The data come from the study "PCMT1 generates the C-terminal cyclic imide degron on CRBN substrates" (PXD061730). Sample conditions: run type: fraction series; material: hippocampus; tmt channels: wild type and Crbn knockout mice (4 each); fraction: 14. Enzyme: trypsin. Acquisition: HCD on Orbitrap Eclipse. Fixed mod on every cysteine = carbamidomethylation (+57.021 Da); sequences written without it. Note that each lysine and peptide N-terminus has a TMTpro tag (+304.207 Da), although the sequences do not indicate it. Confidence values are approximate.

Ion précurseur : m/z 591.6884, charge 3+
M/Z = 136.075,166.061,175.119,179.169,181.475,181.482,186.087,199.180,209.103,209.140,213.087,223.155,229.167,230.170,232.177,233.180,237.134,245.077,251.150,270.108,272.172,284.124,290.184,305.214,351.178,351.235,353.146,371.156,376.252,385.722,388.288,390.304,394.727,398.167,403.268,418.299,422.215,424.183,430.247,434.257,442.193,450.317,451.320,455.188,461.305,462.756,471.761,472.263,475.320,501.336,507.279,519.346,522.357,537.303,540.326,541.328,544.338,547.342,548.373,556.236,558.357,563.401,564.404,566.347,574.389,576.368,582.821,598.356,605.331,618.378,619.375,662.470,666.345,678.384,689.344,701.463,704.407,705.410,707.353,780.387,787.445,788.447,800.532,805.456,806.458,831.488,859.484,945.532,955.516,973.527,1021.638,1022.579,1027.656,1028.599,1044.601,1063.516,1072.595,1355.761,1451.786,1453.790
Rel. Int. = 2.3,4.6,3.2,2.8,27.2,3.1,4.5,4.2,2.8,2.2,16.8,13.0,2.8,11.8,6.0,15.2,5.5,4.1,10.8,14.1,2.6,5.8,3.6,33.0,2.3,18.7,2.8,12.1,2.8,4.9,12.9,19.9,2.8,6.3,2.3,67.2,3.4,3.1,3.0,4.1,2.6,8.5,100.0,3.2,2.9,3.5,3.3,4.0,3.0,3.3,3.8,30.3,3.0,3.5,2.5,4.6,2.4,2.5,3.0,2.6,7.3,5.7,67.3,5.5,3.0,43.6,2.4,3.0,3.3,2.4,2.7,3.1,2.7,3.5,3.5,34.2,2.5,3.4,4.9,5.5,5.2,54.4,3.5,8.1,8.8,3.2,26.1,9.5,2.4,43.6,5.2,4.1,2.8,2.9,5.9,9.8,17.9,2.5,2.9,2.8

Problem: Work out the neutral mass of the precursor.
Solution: Using (m/z − 1.00728) × 3, the mass is 1772.043 Da.

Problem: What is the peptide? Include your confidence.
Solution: ITGPDANVHLK, 99%

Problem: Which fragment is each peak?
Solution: 451.320: y1; 564.404: y2; 418.299: b1; 788.447: b5; 576.368: b3; 973.527: b7; 701.463: y3; 305.214: intact tag; 519.346: b2; 859.484: b6; 390.304: a1; 351.235: y3^2; 1072.595: b8; 213.087: internal-PD; 270.108: internal-GPD; 223.155: internal-HL-28; 371.156: internal-TGPD; 251.150: internal-HL; 945.532: a7; 558.357: b3-18; 398.167: internal-PDAN; 1044.601: a8; 284.124: internal-PDA; 237.134: internal-VH; 186.087: internal-AN; 800.532: y4; 678.384: y10^2; 422.215: internal-ANVH; 501.336: b2-18; 605.331: b9^2; 831.488: a6; 548.373: a3; 1355.761: y10; 955.516: b7-18; 351.178: internal-NVH; 209.140: internal-VH-28

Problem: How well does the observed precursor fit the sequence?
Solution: Calculated m/z 591.6887 implies an error of -0.4 ppm.

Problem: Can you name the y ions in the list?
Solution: y1, y2, y3, y4 and y10.

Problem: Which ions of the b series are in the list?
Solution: b1, b2, b3, b5, b6, b7, b8 and b9.

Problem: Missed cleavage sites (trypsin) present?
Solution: Missed cleavages: none.